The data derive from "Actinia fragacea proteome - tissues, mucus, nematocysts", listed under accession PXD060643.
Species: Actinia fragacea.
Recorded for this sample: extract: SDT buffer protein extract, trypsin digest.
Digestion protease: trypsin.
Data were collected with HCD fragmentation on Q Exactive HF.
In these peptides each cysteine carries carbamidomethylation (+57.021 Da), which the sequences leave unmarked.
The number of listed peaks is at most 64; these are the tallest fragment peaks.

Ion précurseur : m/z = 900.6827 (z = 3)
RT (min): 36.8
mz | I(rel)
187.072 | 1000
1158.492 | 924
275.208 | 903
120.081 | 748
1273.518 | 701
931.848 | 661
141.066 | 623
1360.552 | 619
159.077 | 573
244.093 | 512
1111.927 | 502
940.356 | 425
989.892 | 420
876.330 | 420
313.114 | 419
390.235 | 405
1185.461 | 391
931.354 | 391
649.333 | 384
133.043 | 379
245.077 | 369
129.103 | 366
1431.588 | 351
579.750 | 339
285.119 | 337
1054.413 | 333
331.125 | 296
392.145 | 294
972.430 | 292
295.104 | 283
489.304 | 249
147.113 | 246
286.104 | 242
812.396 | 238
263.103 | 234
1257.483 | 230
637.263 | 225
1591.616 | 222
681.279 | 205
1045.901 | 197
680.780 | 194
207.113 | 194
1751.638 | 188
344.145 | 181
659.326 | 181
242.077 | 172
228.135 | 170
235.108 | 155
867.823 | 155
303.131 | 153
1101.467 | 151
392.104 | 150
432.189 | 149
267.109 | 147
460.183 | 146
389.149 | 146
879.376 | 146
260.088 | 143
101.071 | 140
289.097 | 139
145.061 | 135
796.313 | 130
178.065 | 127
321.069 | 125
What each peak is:
- y1, 147.113
- y2, 275.208
- y3, 390.235
- y4, 489.304
- y5, 649.333
- y6, 812.396
- y7, 972.430
- y8, 1101.467
- y9, 1158.492
- y9++, 579.750
- y10, 1273.518
- y10++, 637.263
- y11, 1360.552
- y11++, 680.780
- y12, 1431.588
- y13, 1591.616
- y13++, 796.313
- y14, 1751.638
- y14++, 876.330
- y15++, 940.356
- y16++, 989.892
- y17++, 1054.413
- y18++, 1111.927
- y19++, 1185.461
- y21++, 1257.483
- b2, 187.072
- b3, 244.093
- b4, 331.125
- y1-H2O, 129.103
- y14-NH3++, 867.823
- y15-H2O++, 931.354
- y15-NH3++, 931.848
- y17-NH3++, 1045.901
- b4-H2O, 313.114
- b5-H2O, 460.183
- a2, 159.077
- a4, 303.131
- internal GS, 145.061
- internal SF-CO, 207.113
- internal VQ, 228.135
- internal SF, 235.108
- internal DGS-H2O, 242.077
- internal DE, 245.077
- internal DGS, 260.088
- internal FD, 263.103
- internal QC, 289.097
- internal CC, 321.069
- internal DEV, 344.145
- internal CCA, 392.104
- internal FDE, 392.145
- imm(Q), 101.071
- imm(F), 120.081
- imm(C(cam)), 133.043
- y11++ isotope, 681.279
Candidate sequences: {"ADGSFDEVQCCASN(deam)GECYCVDKK": "99%"}
Molecular formula: C107H162N30O44S4
Calculated mass: 2699.0244 Da
Intensity explained: 88%
Bond coverage: 21 of 22
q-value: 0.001
Neutral mass: 2699.026 Da